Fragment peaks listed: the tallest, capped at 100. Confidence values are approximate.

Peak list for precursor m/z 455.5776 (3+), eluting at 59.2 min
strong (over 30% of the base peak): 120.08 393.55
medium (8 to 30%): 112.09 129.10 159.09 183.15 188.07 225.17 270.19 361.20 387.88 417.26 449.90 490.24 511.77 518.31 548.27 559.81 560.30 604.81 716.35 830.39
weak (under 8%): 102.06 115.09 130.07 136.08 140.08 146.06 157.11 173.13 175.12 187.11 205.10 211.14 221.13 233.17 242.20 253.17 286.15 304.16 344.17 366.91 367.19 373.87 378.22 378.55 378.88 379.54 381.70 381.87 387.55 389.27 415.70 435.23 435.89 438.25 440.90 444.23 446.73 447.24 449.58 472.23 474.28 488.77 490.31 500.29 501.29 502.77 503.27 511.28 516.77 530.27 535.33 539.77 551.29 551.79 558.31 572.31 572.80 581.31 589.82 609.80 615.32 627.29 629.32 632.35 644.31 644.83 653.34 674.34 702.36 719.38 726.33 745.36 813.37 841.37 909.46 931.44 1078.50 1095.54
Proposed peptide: RIFTNSRERW (confident)
PTMs: none | Elemental formula: C60H93N21O16 | Bond coverage: 9 of 9 | Neutral mass: 1363.711 Da
Peak labels: [(102.06, "imm(E)"), (112.09, "imm(R-NH3)"), (120.08, "imm(F)"), (159.09, "imm(W)"), (205.10, "y1"), (242.20, "a2"), (253.17, "b2-NH3"), (270.19, "b2"), (344.17, "y2-NH3"), (361.20, "y2"), (367.19, "y5 2+"), (389.27, "a3"), (415.70, "y6-NH3 2+"), (417.26, "b3"), (438.25, "b7 2+"), (449.58, "p-H2O 3+"), (449.90, "p-NH3 3+"), (472.23, "y3-H2O"), (490.24, "y3"), (490.31, "a4"), (500.29, "b4-H2O"), (502.77, "b8 2+"), (518.31, "b4"), (548.27, "y8 2+"), (572.31, "b9-NH3 2+"), (572.80, "b9-NH3 2+ M+1"), (604.81, "y9 2+"), (615.32, "b5-NH3"), (629.32, "y4-NH3"), (632.35, "b5"), (702.36, "b6-NH3"), (716.35, "y5-NH3"), (719.38, "b6"), (830.39, "y6-NH3"), (931.44, "y7-NH3"), (1078.50, "y8-NH3"), (1095.54, "y8")]

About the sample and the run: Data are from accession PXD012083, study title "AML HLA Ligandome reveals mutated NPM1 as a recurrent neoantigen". The sample was obtained from Homo sapiens. Recorded for this sample: material: peripheral blood mononuclear cells; clinical group: acute myeloid leukemia; extract: HLA-bound peptides (immunoprecipitation). No protease step here; the peptides were measured undigested. The technique used to fragment the peptides was HCD.